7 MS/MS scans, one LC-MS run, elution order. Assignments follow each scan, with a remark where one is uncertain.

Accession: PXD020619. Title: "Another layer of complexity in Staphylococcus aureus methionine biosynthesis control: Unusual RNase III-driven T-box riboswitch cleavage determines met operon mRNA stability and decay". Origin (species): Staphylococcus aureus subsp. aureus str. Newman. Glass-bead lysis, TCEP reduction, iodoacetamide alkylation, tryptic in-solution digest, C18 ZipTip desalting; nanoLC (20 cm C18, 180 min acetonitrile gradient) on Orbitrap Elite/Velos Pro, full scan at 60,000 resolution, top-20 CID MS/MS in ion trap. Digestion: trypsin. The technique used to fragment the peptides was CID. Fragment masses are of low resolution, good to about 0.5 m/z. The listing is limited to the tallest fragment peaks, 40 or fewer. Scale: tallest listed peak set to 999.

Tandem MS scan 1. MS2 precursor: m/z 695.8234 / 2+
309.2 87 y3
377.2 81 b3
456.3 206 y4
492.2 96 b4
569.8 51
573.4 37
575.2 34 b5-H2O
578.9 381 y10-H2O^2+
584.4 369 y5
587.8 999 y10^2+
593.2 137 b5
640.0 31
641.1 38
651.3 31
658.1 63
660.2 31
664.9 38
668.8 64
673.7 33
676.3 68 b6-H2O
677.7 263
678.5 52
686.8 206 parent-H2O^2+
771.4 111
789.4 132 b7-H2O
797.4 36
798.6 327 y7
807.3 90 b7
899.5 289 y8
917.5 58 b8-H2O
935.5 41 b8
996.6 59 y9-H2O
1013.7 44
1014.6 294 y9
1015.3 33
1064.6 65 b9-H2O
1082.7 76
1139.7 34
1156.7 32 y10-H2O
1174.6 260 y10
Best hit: SEC[Carbamidomethyl]DTTIQFGPK[Label:13C(6)15N(2)]
P(correct): 99%
Monoisotopic mass: 1389.6326 Da
Cleavages seen: 7 of 11
Species: Staphylococcus aureus

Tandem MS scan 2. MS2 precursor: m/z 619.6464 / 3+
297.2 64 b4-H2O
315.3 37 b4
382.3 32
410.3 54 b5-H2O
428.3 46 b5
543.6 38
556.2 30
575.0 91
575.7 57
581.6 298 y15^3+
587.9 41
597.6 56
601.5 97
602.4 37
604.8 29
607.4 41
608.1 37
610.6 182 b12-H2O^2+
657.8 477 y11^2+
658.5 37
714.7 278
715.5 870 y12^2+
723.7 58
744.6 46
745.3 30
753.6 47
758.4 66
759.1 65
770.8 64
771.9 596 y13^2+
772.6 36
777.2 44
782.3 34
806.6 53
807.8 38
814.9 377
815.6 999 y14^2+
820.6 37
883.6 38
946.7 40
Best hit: GGISIDPYTNYGR[Label:13C(6)15N(4)]PNSK[Label:13C(6)15N(2)]
P(correct): 90%
Monoisotopic mass: 1855.9183 Da
Cleavages seen: 5 of 16
Species: Staphylococcus aureus

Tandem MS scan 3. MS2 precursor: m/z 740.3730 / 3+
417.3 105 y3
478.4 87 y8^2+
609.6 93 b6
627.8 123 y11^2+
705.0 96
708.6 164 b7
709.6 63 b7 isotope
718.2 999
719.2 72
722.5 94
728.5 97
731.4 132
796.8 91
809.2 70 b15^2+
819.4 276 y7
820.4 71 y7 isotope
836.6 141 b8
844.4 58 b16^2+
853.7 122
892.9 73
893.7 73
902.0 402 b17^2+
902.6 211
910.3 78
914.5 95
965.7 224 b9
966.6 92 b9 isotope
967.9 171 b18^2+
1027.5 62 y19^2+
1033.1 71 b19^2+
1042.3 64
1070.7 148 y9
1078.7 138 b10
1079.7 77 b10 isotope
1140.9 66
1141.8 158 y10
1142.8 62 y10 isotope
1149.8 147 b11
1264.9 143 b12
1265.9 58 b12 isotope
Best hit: R[Label:13C(6)15N(4)]AGINSVQELADK[Label:13C(6)15N(2)]SEADMMK[Label:13C(6)15N(2)]
P(correct): 99%
Monoisotopic mass: 2218.0932 Da
Cleavages seen: 14 of 19
Species: Staphylococcus aureus

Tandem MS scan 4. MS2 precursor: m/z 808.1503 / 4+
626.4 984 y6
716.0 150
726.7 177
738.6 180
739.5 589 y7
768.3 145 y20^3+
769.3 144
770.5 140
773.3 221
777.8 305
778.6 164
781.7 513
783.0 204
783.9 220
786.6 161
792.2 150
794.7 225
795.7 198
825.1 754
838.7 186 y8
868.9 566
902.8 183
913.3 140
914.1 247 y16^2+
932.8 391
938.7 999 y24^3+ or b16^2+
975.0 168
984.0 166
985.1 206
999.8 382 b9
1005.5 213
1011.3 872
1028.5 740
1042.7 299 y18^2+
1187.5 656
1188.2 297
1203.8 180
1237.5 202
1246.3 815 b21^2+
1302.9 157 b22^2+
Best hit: VVSMPNWNAFEQQSEEYK[Label:13C(6)15N(2)]ESVIPSSVTK[Label:13C(6)15N(2)]
P(correct): 90%
Monoisotopic mass: 3228.5620 Da
Cleavages seen: 7 of 27
Species: Staphylococcus aureus

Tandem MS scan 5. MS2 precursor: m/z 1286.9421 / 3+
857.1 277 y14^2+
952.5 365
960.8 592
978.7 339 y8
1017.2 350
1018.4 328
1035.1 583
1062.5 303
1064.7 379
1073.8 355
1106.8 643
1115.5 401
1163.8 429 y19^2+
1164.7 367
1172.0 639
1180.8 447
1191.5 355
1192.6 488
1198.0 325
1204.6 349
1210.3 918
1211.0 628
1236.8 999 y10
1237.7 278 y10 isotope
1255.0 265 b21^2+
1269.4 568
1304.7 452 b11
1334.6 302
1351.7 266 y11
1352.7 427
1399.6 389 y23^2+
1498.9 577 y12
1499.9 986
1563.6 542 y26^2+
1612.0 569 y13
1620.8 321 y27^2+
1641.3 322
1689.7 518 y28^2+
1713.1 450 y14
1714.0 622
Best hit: TEHNHDSQLEINN[Deamidated]EEELLTLFDEEGNEVLYRK
P(correct): 60%
Runners-up: TEHNHDSQLEIN[Deamidated]NEEELLTLFDEEGNEVLYRK [15%]

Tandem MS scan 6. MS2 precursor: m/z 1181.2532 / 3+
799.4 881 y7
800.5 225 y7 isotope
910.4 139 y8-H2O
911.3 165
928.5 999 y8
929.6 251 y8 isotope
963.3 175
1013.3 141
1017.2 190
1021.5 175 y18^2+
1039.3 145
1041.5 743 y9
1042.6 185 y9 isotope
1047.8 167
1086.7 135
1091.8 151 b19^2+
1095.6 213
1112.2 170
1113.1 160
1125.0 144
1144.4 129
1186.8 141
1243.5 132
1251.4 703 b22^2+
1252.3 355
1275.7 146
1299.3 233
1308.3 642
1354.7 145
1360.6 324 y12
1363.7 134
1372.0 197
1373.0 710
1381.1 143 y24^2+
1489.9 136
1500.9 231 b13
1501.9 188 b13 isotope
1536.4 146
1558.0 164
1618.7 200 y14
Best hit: LLDFGVHPPTIYFPLNVEEGMMIEPTETESK[Label:13C(6)15N(2)]
P(correct): 90%
Monoisotopic mass: 3540.7288 Da
Cleavages seen: 7 of 30
Species: Staphylococcus aureus

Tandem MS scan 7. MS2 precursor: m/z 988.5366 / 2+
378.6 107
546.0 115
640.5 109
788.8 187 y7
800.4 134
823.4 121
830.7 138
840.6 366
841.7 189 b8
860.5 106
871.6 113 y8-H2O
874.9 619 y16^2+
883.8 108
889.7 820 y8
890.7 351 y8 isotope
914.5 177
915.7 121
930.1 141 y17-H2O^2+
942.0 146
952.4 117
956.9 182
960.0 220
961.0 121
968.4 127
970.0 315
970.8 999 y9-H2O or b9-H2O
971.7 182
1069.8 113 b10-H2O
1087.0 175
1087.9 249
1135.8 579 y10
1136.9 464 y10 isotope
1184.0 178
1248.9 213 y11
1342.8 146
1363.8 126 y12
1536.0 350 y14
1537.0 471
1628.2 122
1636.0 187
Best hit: VQ[Deamidated]LVGDDLFVTNTEILAK
P(correct): 25%